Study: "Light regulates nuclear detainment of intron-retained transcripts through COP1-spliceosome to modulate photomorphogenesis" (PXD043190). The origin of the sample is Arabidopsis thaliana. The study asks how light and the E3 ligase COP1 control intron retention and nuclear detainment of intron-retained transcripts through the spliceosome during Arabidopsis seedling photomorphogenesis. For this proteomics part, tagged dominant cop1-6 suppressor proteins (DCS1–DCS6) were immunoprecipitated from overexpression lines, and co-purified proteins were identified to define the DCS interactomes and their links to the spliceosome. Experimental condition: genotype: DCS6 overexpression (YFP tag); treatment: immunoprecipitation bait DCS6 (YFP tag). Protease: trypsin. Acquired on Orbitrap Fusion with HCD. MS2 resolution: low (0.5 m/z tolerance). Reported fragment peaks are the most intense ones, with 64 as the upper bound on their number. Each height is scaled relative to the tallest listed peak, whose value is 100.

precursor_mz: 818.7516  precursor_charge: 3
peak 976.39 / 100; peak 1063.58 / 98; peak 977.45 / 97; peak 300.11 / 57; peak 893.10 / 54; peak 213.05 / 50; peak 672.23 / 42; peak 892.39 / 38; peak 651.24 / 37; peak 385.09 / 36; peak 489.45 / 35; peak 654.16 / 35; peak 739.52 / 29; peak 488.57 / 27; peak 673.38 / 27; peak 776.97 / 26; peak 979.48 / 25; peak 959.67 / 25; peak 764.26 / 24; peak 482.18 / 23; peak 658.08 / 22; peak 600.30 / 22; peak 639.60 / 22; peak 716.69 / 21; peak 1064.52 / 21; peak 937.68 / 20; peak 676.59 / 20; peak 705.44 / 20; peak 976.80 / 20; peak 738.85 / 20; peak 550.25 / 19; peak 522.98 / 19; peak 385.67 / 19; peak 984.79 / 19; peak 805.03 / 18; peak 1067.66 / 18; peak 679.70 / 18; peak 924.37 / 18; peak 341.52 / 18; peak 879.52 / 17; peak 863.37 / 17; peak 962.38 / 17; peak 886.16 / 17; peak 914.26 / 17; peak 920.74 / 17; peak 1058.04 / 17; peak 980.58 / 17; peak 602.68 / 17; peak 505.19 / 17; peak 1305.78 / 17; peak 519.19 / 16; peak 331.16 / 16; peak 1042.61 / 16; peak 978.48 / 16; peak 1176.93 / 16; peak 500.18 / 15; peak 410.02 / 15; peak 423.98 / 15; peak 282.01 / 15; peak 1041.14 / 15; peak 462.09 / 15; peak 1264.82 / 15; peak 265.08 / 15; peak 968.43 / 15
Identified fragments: {"550.25": "y(4)", "651.24": "y(5) +T", "764.26": "y(6) +I", "976.39": "y(8) +PD", "1063.58": "y(9) +S", "738.85": "y(13)^2", "892.39": "y(16)^2 +PPI", "213.05": "b(2) +IV", "672.23": "b(6)", "385.09": "b(7)^2 +P", "979.48": "b(9) +PI", "654.16": "b(6)-18", "962.38": "b(9)-17", "980.58": "b(9) isotope", "1064.52": "y(9) isotope"}
Putative peptide: IVQDDTPPIPDSLSPDITDFLR (near certain)
PTMs: none
Formula: C109H172N26O38
Precursor error: +0.2 ppm
Explained intensity: 35%
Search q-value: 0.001
Observed mass: 2453.233 Da
Order not fixed by the main ion series: I1-V2, Q3-T6, P8-I9, P10-L13, P15-D16, D19-R22